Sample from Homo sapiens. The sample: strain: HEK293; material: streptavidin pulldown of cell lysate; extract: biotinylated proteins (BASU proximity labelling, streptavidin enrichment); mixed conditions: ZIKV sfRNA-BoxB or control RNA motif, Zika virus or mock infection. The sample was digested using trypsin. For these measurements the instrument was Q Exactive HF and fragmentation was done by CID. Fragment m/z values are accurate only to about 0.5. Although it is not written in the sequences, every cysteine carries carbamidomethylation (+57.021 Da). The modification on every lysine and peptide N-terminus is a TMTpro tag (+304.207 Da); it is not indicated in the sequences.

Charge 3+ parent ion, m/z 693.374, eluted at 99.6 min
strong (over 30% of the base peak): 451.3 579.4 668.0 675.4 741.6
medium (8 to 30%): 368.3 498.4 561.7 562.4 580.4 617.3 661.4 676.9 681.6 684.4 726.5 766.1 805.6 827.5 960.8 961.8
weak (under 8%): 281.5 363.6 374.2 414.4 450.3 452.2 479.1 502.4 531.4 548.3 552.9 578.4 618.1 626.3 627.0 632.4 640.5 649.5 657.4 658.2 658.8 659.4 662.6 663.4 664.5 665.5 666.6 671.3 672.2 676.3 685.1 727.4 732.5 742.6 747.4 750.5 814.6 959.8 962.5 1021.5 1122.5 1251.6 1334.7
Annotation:
| m/z | ion |
|---|---|
| 414.4 | y4^2+ |
| 451.3 | y1 |
| 452.2 | y1 13C |
| 531.4 | b2 |
| 561.7 | b7^2+ |
| 579.4 | y2 |
| 580.4 | y2 13C |
| 617.3 | b8-H2O^2+ |
| 632.4 | b3 |
| 668.0 | b9-H2O^2+ |
| 676.9 | b9^2+ |
| 726.5 | y3 |
| 727.4 | y3 13C |
| 741.6 | b10-H2O^2+ |
| 747.4 | b4 |
| 750.5 | b10^2+ |
| 805.6 | b11-H2O^2+ |
| 814.6 | b11^2+ |
| 827.5 | y4 |
| 1021.5 | b6 |
| 1122.5 | b7 |
| 1251.6 | b8 |
| 1334.7 | b9-H2O |
Matches:
1) LLTDCNTETFQK, confident
Modified residues: only the fixed ones; Chemical formula: C78[13C]14H150N18[15N]4O29S; Intensity explained: 58%; Bonds covered: 9 of 11; Protein: Vacuolar protein sorting-associated protein 53 homolog (VPS53, Q5VIR6); Taxon: Homo sapiens; Neutral mass: 2077.100 Da